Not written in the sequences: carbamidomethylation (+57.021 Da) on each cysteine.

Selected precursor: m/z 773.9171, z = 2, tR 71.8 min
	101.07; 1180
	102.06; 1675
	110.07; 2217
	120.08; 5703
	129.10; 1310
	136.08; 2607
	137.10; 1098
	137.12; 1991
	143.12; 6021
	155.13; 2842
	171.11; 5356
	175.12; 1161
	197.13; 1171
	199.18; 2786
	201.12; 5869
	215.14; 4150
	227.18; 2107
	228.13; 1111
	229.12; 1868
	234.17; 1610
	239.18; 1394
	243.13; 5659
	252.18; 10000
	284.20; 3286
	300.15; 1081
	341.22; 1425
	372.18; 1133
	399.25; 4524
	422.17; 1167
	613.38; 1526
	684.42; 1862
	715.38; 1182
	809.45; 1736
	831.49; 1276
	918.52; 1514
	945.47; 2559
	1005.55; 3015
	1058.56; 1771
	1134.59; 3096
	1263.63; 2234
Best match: GLLEESSFATLFPK[+8.0142]
ID confidence: 99%
Not ruled out: none close
Modified residues: a heavy SILAC label on K14; Elemental formula: C66[13C]6H111N13[15N]2O22; Calculated mass: 1545.8170 Da; Share of listed intensity explained: 71%; Source protein: KRR1 small subunit processome component homolog (KRR1, Q13601); Taxon: Homo sapiens; Residues whose order the peaks leave open: G1-L2, T10-L11
Fragment ions: 155.13 -> y1 | 252.18 -> y2 | 399.25 -> y3 | 613.38 -> y5 | 684.42 -> y6 | 831.49 -> y7 | 918.52 -> y8 | 1005.55 -> y9 | 1134.59 -> y10 | 1263.63 -> y11 | 171.11 -> b2 | 284.20 -> b3 | 137.12 -> y1-H2O | 234.17 -> y2-H2O | 143.12 -> a2 | 197.13 -> internal TL-H2O | 199.18 -> internal LL-CO | 215.14 -> internal TL | 227.18 -> internal LL | 243.13 -> internal LE | 372.18 -> internal LEE | 102.06 -> immonium E | 120.08 -> immonium F

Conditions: organism=Homo sapiens. The study seeks nuclear proteins that bind specifically to nucleosomes carrying H2A lysine 119 monoubiquitination. Immobilised unmodified H2A or H2AK119ub1 mononucleosomes were incubated with SILAC light or heavy 293T nuclear extracts, and the pull-downs were combined and analysed in forward and label-swapped reverse experiments, each in duplicate. Experimental condition: strain: HEK293T; material: nuclear extract pull-down; extract: mononucleosome pull-down, in-gel digest; bait: H2AK119ub1 mononucleosome and unmodified H2A mononucleosome mixed. Protease: trypsin. Instrument: Q Exactive; fragmentation: HCD.